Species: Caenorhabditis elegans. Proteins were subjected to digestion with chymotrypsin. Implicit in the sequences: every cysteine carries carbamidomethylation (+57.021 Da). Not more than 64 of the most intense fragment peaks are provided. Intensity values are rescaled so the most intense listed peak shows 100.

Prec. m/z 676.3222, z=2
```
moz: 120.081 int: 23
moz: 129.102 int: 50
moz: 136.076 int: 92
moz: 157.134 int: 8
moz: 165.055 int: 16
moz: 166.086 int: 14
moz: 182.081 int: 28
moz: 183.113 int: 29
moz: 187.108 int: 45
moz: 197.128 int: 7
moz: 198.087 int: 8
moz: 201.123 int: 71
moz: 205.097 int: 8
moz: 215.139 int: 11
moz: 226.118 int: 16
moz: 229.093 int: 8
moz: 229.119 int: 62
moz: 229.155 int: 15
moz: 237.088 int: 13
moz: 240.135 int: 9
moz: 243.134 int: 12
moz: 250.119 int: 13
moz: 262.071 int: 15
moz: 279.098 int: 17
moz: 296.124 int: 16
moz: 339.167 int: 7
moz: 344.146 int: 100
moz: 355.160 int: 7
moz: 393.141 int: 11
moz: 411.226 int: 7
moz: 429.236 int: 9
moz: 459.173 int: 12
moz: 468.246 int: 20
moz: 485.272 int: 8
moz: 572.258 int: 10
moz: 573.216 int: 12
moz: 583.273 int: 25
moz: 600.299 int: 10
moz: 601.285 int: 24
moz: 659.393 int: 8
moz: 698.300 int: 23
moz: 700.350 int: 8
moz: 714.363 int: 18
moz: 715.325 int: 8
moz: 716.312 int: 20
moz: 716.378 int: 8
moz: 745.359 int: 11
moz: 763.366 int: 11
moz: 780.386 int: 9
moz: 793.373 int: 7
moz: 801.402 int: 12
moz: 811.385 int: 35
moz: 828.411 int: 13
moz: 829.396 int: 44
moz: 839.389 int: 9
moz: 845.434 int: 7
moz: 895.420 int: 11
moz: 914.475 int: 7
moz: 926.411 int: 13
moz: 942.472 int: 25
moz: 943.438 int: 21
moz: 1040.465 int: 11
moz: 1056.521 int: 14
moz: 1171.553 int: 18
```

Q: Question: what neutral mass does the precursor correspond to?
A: The expression (m/z − 1.00728) × 2 evaluates to 1350.630 Da.

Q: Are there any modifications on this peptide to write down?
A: No, none.

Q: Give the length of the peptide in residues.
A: It contains 11 residues.

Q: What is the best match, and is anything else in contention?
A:
1) LDDLDKELNNY, firm

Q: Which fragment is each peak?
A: 136.076: imm Y, 182.081: y(1), 201.123: a(2), 215.139: int EL-CO, 229.093: int NN, 229.119: b(2), 243.134: int EL, 279.098: y(2)-NH3, 296.124: y(2), 344.146: b(3), 393.141: y(3)-NH3, 459.173: int DDLD, 485.272: int KELN, 572.258: b(5), 700.350: b(6), 763.366: y(6)-NH3, 780.386: y(6), 801.402: a(7), 811.385: b(7)-H2O, 829.396: b(7), 895.420: y(7), 942.472: b(8), 1056.521: b(9)

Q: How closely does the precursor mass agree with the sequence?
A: The calculated value is m/z 676.3224, and the resulting error is -0.4 ppm.

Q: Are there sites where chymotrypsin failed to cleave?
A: The enzyme failed to cut after L1, L4 and L8, giving a count of 3.

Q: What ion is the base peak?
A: That's b(3) at m/z 344.146, in other words the first 3 residues (LDD), charge 1+.

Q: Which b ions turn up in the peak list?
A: b2, b3, b5, b6, b7, b8 and b9.